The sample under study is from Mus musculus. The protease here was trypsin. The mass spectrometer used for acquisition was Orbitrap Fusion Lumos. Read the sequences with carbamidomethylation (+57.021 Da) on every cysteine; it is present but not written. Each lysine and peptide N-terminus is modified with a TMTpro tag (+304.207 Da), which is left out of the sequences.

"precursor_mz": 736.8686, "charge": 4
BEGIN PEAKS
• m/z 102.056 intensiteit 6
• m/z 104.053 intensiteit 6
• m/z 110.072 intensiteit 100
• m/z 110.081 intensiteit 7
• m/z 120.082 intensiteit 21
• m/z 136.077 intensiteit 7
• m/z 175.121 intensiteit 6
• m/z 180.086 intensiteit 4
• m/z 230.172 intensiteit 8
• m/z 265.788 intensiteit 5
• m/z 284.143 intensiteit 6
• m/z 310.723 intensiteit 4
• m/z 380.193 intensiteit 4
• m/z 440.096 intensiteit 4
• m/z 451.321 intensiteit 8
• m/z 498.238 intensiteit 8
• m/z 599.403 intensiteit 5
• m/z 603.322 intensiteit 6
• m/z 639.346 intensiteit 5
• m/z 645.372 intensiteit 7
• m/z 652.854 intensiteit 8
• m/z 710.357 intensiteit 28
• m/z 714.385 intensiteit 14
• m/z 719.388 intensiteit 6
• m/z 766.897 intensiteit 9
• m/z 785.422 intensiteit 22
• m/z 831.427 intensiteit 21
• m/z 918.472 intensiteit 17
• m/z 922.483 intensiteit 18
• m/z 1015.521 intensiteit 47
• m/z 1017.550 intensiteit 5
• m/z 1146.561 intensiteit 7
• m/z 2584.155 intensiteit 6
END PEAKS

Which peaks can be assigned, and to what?
175.121 [y1 +R], 645.372 [y6], 831.427 [y8 +GE], 918.472 [y9 +S], 1015.521 [y10 +P], 1146.561 [y11 +M], 714.385 [b3 +DFF], 785.422 [b4 +A], 922.483 [b5 +H], 603.322 [b7(2+) +PW], 652.854 [b8(2+) +V], 710.357 [b9(2+) +D], 766.897 [b10(2+) +L], 284.143 [internal PW], 380.193 [internal LEH], 498.238 [internal PWVD], 102.056 [immonium E], 104.053 [immonium M], 110.072 [immonium H], 120.082 [immonium F]

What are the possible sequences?
DFFAHPWVDLEHMPSGESLAQAR (confidence 0.99)

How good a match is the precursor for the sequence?
m/z (calc) = 736.8647; error = +5.2 ppm.